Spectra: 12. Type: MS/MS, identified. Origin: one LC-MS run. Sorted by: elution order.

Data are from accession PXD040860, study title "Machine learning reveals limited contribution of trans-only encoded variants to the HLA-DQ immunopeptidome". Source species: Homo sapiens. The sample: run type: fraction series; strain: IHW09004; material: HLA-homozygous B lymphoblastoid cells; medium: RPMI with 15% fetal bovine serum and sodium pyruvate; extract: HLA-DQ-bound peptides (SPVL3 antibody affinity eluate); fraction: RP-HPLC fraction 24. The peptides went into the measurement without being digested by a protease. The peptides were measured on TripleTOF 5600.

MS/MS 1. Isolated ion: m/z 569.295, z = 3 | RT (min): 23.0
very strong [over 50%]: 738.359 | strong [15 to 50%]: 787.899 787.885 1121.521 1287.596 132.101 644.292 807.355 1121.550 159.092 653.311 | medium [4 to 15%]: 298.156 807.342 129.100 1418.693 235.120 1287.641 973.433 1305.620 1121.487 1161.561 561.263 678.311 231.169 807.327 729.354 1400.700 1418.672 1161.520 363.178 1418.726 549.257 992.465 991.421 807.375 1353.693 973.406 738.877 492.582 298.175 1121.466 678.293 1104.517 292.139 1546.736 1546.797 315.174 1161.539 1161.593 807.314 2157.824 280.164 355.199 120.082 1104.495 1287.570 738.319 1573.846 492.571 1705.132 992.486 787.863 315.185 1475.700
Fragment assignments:
* 132.101 = y1+
* 159.092 = immonium W
* 231.169 = y2+
* 235.120 = internal PH
* 280.164 = internal PSL-H2O
* 292.139 = internal PHG
* 298.156 = b2-NH3+
* 298.175 = internal PSL
* 315.185 = b2+
* 355.199 = internal PSLG
* 363.178 = internal PHGA
* 549.257 = internal PHGAW
* 561.263 = b9++
* 644.292 = b11-H2O++
* 653.311 = b11++
* 678.293 = internal PHGAWE
* 729.354 = b13-H2O++
* 738.359 = b13++
* 787.885 = b14++
* 992.465 = b8+
* 1104.495 = b9-NH3+
* 1121.521 = b9+
* 1287.596 = b11-H2O+
* 1305.620 = b11+
* 1400.700 = b12-H2O+
* 1418.693 = b12+
* 1475.700 = b13+
Candidates:
1. WKPHGAWEEPSLGVL [very likely, 95%]

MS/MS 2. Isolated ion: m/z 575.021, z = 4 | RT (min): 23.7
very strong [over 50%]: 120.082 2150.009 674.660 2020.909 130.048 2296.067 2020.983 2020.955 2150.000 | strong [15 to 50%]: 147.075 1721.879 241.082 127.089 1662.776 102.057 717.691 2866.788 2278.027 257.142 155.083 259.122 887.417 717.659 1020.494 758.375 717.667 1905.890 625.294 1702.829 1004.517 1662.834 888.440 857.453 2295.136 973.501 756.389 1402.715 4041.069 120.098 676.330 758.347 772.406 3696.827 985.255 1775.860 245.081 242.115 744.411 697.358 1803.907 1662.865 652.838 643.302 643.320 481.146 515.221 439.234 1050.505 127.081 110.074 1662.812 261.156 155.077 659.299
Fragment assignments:
* 102.057 = immonium E
* 110.074 = immonium H
* 120.082 = immonium F
* 127.089 = a2+
* 130.048 = y1-NH3+
* 147.075 = y1+
* 155.083 = b2+
* 242.115 = b3+
* 625.294 = b7-H2O+
* 643.302 = b7+
* 674.660 = b18+++
* 717.667 = b19+++
* 756.389 = b8+
* 758.375 = b14++
* 857.453 = b9+
* 888.440 = b16++
* 1004.517 = b10+
* 1662.812 = b15+
* 1775.860 = b16+
Candidates:
1. GPSSDKALTFMKDHFLMDEQ [near certain, 99%]

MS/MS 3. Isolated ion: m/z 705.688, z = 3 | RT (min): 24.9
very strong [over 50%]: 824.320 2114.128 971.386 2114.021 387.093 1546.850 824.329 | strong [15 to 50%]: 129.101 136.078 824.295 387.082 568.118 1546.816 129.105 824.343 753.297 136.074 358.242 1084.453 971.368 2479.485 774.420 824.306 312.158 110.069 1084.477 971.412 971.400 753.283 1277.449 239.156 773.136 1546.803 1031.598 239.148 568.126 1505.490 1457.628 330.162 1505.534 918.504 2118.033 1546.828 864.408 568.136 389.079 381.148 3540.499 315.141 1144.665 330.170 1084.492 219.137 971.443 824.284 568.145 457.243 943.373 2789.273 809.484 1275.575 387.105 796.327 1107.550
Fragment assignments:
* 110.069 = immonium H
* 315.141 = y2-H2O+
* 381.148 = b3+
* 753.283 = b6+
* 796.327 = a7+
* 824.320 = b7+
* 918.504 = y7+
* 971.386 = b8+
* 1031.598 = y8+
* 1084.477 = b9+
* 1144.665 = y9+
Candidates:
1. HNEEENAFILDTLKKQW [very likely, 90%]

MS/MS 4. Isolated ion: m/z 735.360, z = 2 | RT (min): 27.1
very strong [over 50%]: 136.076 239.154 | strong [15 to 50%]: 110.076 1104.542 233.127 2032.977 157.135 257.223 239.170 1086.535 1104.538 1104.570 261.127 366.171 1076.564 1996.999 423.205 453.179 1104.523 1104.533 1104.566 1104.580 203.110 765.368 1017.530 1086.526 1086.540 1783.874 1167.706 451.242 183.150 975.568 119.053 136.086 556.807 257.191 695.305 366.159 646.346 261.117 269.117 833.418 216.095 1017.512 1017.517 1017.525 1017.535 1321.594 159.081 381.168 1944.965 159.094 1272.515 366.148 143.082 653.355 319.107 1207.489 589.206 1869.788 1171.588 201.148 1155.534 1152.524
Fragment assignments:
* 136.076 = immonium Y
* 157.135 = a2+
* 159.094 = immonium W
* 269.117 = y2+
* 366.171 = y3+
* 1017.517 = b8+
* 1076.564 = a9+
* 1086.535 = b9-H2O+
* 1104.542 = b9+
Candidates:
1. AIFLRDWDSPYS [very likely, 90%]

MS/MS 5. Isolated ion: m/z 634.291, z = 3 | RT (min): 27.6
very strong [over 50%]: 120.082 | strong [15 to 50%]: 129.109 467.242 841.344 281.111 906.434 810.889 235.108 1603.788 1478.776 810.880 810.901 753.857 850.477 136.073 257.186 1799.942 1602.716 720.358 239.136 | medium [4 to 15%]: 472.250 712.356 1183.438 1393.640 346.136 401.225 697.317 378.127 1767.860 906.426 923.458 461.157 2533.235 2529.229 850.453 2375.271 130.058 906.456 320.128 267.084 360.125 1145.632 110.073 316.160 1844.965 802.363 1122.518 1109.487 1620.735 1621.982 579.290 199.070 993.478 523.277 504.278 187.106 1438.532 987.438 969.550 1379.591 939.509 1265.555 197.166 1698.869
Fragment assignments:
* 120.082 = immonium F
* 281.111 = y2+
* 378.127 = y3-NH3+
* 504.278 = b4+
* 697.317 = b11++
* 720.358 = b6+
* 753.857 = b12++
* 802.363 = b13-NH3++
* 810.880 = b13++
* 906.434 = b7+
* 1379.591 = y11-H2O+
* 1393.640 = b11+
* 1602.716 = b13-H2O+
* 1620.735 = b13+
* 1767.860 = b14+
Candidates:
1. KIDFSEWKDDELNFD [near certain, 99%]

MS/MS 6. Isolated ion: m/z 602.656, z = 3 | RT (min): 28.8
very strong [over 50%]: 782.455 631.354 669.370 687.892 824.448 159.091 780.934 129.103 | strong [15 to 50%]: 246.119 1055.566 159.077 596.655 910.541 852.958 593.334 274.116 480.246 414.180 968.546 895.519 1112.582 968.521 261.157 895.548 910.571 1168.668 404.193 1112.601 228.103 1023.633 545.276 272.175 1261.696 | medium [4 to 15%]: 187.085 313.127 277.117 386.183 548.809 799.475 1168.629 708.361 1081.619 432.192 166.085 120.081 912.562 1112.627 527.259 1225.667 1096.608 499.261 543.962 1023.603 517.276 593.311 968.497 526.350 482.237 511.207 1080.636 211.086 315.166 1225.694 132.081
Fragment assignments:
* 120.081 = immonium F
* 159.077 = b2+
* 159.091 = immonium W
* 166.085 = y1+
* 228.103 = b3-H2O+
* 274.116 = internal SW
* 277.117 = y2-H2O+
* 315.166 = internal KGE
* 404.193 = a4+
* 414.180 = b4-H2O+
* 432.192 = b4+
* 480.246 = y4+
* 499.261 = internal RNLD
* 517.276 = a5+
* 527.259 = b5-H2O+
* 545.276 = b5+
* 593.334 = y5+
* 596.655 = parent-H2O+++
* 631.354 = y11++
* 687.892 = y12++
* 708.361 = y6+
* 780.934 = y13++
* 824.448 = y14++
* 852.958 = y15++
* 968.497 = b9-NH3+
* 1261.696 = y11+
Candidates:
1. TGSWIGLRNLDLKGEF [near certain, 99%]

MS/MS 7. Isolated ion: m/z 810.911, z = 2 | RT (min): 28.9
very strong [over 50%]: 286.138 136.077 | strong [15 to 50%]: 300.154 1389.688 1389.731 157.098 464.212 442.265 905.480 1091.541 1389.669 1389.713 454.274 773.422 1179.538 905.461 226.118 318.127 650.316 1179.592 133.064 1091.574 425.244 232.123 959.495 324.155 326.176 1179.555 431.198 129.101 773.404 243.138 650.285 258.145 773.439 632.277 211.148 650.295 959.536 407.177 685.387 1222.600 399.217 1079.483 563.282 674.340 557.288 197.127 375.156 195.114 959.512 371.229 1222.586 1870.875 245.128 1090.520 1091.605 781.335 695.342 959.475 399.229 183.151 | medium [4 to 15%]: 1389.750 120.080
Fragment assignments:
* 129.101 = a2+
* 133.064 = y1+
* 136.077 = immonium Y
* 157.098 = b2+
* 232.123 = y2+
* 258.145 = a3+
* 286.138 = b3+
* 300.154 = internal GEI
* 326.176 = internal DPL
* 371.229 = a4+
* 399.229 = b4+
* 407.177 = internal WGY
* 425.244 = y4-NH3+
* 431.198 = internal GEIM
* 442.265 = y4+
* 464.212 = internal GYKD
* 557.288 = y5+
* 685.387 = y6+
* 695.342 = b12++
* 905.480 = y8+
* 1091.541 = y9+
* 1179.555 = b10+
* 1222.586 = y10+
* 1389.688 = b12+
Candidates:
1. VGEIMWGYKDPLVN [near certain, 99%]

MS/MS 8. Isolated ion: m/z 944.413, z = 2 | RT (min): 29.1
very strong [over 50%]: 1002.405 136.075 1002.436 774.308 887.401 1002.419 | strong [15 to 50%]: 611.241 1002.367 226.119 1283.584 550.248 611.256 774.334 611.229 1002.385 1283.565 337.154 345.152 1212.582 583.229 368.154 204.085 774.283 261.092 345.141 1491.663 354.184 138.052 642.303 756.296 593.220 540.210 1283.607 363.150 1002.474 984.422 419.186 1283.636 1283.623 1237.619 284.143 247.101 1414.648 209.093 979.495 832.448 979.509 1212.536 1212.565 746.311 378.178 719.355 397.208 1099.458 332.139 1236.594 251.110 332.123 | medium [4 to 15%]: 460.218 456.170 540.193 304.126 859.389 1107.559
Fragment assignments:
* 136.075 = immonium Y
* 345.141 = y2+
* 397.208 = internal DPIA
* 456.170 = y3-H2O+
* 540.210 = b5+
* 550.248 = b10++
* 593.220 = b6-H2O+
* 611.241 = b6+
* 642.303 = b12++
* 746.311 = a7+
* 756.296 = b7-H2O+
* 774.308 = b7+
* 859.389 = a8+
* 887.401 = b8+
* 984.422 = b9-H2O+
* 1002.419 = b9+
* 1099.458 = b10+
* 1212.565 = b11+
* 1283.584 = b12+
* 1414.648 = b13+
Candidates:
1. HGSEEAYIDPIAMEYY [near certain, 99%]

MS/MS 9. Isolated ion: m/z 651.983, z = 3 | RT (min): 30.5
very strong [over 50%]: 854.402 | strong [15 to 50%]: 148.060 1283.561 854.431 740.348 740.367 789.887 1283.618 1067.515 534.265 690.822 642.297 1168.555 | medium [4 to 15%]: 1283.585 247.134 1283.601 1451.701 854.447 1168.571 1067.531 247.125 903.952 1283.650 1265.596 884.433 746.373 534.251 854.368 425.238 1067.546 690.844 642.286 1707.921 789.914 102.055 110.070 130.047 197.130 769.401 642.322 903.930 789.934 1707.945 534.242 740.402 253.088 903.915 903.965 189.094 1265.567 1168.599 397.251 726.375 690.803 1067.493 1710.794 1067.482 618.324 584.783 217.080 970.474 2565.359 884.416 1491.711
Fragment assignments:
* 102.055 = immonium E
* 110.070 = immonium H
* 130.047 = y1-H2O+
* 148.060 = y1+
* 197.130 = internal PV
* 217.080 = b2+
* 247.125 = y2+
* 425.238 = internal PVVE
* 584.783 = b9++
* 642.297 = b10++
* 690.822 = b11++
* 740.348 = b12++
* 769.401 = b6+
* 789.887 = b13++
* 854.402 = b14++
* 884.433 = b7+
* 903.952 = b15++
* 1168.555 = b9+
* 1265.567 = b10-H2O+
* 1283.585 = b10+
Candidates:
1. DTPWLRDFHDPVVEVE [near certain, 99%]

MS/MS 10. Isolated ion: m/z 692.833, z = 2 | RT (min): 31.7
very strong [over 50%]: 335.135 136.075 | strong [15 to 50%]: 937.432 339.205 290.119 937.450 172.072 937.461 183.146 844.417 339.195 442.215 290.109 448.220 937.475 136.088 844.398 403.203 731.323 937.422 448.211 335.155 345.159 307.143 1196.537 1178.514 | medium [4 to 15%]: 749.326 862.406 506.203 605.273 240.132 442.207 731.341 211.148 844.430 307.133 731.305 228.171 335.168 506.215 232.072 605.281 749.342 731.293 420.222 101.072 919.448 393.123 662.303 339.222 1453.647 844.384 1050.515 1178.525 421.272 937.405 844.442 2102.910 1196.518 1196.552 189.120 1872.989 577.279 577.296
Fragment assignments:
* 101.072 = immonium Q
* 136.075 = immonium Y
* 172.072 = b2+
* 189.120 = y2+
* 307.143 = a3+
* 335.135 = b3+
* 339.205 = internal PLQ
* 345.159 = internal LQC
* 420.222 = a4+
* 442.215 = internal PLQC
* 448.220 = b4+
* 605.273 = internal PLQCY
* 662.303 = internal PLQCYG
* 919.448 = y9-H2O+
* 937.450 = y9+
* 1050.515 = y10+
* 1178.525 = b11-H2O+
* 1196.537 = b11+
* 1196.552 = y11-NH3+
Candidates:
1. GNYLPLQCYGSIG [very likely, 85%]

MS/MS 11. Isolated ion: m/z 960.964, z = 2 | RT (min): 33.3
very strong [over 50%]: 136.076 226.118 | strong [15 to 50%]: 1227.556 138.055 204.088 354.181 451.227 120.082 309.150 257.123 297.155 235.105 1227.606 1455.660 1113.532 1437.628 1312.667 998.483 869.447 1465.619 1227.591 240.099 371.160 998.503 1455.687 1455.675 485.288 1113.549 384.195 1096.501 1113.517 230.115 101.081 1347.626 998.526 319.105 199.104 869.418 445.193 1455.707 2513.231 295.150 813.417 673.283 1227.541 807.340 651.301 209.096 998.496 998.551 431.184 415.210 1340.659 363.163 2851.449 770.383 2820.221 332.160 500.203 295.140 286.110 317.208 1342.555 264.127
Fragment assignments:
* 120.082 = immonium F
* 998.503 = b8+
* 1096.501 = b9-NH3+
* 1113.532 = b9+
* 1312.667 = a11+
* 1340.659 = b11+
* 1455.687 = b12+
Candidates:
1. LDGQRWIEDNLDFSVN [very likely, 90%]

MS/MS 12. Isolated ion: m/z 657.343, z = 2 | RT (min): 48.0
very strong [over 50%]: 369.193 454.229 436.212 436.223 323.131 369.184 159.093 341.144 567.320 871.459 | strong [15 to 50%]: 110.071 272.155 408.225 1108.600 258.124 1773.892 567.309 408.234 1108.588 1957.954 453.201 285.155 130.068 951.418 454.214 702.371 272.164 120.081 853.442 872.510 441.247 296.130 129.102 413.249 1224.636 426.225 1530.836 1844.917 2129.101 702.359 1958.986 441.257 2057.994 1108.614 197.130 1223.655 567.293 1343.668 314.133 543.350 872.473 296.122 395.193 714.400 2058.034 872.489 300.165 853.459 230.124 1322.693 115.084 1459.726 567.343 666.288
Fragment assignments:
* 120.081 = immonium F
* 272.164 = y3+
* 323.131 = b4-H2O+
* 341.144 = b4+
* 369.184 = y4-NH3+
* 436.223 = b5-H2O+
* 454.229 = b5+
* 567.309 = b6+
* 714.400 = b7+
Candidates:
1. [Gln->pyro-Glu]-QAASLLFVDNPVG [very likely, 90%]